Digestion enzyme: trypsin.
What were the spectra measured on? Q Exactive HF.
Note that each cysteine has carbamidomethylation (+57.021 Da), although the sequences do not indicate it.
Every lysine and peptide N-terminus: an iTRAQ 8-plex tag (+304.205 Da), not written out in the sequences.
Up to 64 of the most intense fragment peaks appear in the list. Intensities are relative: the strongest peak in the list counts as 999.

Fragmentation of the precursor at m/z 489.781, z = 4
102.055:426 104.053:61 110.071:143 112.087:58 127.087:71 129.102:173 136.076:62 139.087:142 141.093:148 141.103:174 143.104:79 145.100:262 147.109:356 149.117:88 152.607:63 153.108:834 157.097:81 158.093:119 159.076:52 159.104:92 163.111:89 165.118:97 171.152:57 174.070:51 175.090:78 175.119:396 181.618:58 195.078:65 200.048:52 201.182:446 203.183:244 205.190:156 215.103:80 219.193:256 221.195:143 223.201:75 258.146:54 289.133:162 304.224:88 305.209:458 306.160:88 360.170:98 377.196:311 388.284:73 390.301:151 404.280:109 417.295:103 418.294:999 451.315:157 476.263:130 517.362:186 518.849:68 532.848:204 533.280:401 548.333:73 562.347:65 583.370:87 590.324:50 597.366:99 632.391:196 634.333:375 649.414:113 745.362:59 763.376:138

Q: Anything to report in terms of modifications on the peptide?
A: No, nothing to report.

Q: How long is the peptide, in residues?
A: It contains 12 residues.

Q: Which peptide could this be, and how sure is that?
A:
1. LVDKEETGVAMR [99%]

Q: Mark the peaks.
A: [(175.119, "y1+"), (306.160, "y2+"), (377.196, "y3+"), (476.263, "y4+"), (533.280, "y5+"), (634.333, "y6+"), (763.376, "y7+"), (418.294, "b1+"), (517.362, "b2+"), (632.391, "b3+"), (532.848, "b4++"), (597.366, "b5++"), (158.093, "y1-NH3+"), (289.133, "y2-NH3+"), (360.170, "y3-NH3+"), (745.362, "y7-H2O+"), (390.301, "a1+"), (258.146, "internal TGV"), (102.055, "imm(E)"), (104.053, "imm(M)"), (112.087, "imm(R-NH3)"), (305.209, "intact tag")]

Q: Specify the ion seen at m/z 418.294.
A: The ion at m/z 418.294 is b1+, corresponding to the first residue (L), charge 1+.

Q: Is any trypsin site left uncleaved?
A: The enzyme failed to cut after K4, giving a count of 1.

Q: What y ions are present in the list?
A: y1, y2, y3, y4, y5, y6 and y7.